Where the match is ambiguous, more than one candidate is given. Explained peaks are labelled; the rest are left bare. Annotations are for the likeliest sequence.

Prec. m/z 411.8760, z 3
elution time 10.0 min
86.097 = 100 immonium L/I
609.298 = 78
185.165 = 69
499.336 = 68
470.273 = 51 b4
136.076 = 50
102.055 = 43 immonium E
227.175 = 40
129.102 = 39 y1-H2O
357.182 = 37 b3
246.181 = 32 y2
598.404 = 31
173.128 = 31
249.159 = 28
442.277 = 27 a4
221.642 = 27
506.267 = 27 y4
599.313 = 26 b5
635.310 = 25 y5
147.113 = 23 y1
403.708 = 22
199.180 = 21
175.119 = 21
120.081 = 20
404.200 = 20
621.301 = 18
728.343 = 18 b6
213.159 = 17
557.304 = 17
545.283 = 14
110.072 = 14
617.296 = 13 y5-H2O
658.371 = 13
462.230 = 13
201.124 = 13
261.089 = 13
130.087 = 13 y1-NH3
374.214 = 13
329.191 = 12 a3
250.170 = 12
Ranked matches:
1. AREIEEMEVK, 99%
PTMs: none
Mass error: -0.7 ppm
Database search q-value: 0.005

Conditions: The sample: organism: unclassified Chromatiaceae bacterium; strain: isolate SS13; material: cells. Proteins were subjected to digestion with trypsin. Mass spectrometer: Q Exactive HF.